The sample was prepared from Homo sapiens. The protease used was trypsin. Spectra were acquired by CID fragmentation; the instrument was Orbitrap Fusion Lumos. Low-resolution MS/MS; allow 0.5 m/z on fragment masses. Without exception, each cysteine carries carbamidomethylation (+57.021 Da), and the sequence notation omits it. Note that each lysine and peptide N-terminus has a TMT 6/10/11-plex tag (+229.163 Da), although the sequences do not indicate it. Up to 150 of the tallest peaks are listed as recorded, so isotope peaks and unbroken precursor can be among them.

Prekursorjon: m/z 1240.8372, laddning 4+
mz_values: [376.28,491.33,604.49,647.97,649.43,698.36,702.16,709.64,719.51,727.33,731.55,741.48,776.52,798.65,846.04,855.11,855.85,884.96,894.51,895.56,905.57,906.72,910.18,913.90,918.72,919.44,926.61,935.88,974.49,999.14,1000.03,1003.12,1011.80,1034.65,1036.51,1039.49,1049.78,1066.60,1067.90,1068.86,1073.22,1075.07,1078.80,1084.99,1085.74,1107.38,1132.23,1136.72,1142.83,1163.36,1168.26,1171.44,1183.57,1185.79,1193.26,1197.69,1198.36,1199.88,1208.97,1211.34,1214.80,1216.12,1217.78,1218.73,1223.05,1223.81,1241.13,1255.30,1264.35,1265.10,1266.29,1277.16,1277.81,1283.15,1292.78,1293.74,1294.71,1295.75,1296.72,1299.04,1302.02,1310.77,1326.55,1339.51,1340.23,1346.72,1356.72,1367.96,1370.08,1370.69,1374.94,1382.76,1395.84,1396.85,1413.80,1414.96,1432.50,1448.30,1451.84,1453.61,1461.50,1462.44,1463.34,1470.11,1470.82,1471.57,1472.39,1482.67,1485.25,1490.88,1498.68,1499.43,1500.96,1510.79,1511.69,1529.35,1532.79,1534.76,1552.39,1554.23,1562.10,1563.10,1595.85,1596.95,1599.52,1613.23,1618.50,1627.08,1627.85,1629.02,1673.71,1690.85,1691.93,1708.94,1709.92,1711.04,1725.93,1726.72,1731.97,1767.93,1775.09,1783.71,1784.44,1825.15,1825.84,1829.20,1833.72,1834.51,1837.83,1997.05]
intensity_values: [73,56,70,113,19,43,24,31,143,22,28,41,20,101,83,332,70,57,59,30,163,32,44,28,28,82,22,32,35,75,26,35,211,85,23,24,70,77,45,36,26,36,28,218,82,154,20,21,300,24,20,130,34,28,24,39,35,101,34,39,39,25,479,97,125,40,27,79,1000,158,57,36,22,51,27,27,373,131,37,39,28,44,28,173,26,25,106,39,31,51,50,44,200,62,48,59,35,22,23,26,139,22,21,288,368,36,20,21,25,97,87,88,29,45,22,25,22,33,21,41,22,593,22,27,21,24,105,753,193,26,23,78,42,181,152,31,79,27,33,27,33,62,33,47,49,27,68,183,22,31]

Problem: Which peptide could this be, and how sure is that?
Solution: MQELYGDGKDGDTQTDAGGEPDSLGQQPTDTPYEWDLDK
Conf.: secure

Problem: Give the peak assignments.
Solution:
| m/z | ion |
|---|---|
| 376.28 | y1 |
| 491.33 | y2 |
| 604.49 | y3 |
| 719.51 | y4 |
| 905.57 | y5 |
| 1034.65 | y6 |
| 1197.69 | y7 |
| 1294.71 | y8 |
| 647.97 | y8++ |
| 1395.84 | y9 |
| 1510.79 | y10 |
| 1708.94 | y12 |
| 855.11 | y12++ |
| 1011.80 | y15++ |
| 1217.78 | y19++ |
| 1310.77 | y21++ |
| 1339.51 | y22++ |
| 1356.72 | y34+++ |
| 731.55 | b4 |
| 894.51 | b5 |
| 1066.60 | b7 |
| 1595.85 | b10 |
| 798.65 | b10++ |
| 1767.93 | b12 |
| 1997.05 | b14 |
| 1107.38 | b16++ |
| 1142.83 | b17++ |
| 1171.44 | b18++ |
| 1199.88 | b19++ |
| 1264.35 | b20++ |
| 1413.80 | b23++ |
| 1470.11 | b24++ |
| 1498.68 | b25++ |
| 1563.10 | b26++ |
| 1627.08 | b27++ |
| 1725.93 | b29++ |
| 1690.85 | y12-H2O |
| 1461.50 | b24-H2O++ |
| 895.56 | b5 13C |
| 906.72 | y5 13C |
| 1295.75 | y8 13C |
| 1396.85 | y9 13C |
| 1511.69 | y10 13C |
| 1596.95 | b10 13C |
| 1709.92 | y12 13C |

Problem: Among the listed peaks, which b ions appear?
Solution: b4, b5, b7, b10, b12, b14, b16, b17, b18, b19, b20, b23, b24, b25, b26, b27 and b29.

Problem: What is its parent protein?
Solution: 17S U2 SnRNP complex component HTATSF1 (HTATSF1, O43719), residues 18 to 56.

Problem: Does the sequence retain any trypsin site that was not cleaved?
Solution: Yes, 1: after K9.